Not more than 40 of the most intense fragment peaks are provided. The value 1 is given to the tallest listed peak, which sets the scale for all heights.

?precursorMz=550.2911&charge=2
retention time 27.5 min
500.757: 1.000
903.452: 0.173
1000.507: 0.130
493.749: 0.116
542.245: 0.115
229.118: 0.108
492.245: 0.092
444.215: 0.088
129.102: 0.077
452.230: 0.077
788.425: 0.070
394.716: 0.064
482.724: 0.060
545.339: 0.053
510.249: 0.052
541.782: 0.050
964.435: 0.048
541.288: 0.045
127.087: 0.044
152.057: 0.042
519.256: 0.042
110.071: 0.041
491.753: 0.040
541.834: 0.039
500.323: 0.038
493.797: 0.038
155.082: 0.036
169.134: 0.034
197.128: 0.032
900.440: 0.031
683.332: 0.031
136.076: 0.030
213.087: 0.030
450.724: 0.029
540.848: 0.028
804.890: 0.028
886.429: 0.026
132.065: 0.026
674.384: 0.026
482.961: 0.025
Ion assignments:
  545.339 y4
  674.384 y5
  788.425 y6
  394.716 y6 2+
  903.452 y7
  452.230 y7 2+
  1000.507 y8
  500.757 y8 2+
  197.128 b2
  683.332 b6
  886.429 y7-NH3
  491.753 y8-H2O 2+
  492.245 y8-NH3 2+
  169.134 a2
  541.288 prec-H2O 2+
  541.782 prec-NH3 2+
  213.087 PD internal
Likeliest peptide: VPDNEKERL
Estimated confidence: very high
Calculated monoisotopic mass: 1098.5669 Da | Share of listed intensity explained: 63% | Precursor neutral mass: 1098.568 Da | Order not fixed by the main ion series: E7-L9

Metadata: The biological material was derived from Homo sapiens. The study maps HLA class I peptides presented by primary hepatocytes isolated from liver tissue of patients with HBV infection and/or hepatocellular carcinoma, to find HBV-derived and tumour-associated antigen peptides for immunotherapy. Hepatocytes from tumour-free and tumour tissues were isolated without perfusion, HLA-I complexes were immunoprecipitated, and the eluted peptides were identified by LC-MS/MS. The sample: extract: HLA-I bound peptides (immunoprecipitation). The peptides went into the measurement without being digested by a protease. Mass spectrometer: Orbitrap Fusion Lumos. Fragmentation method: HCD.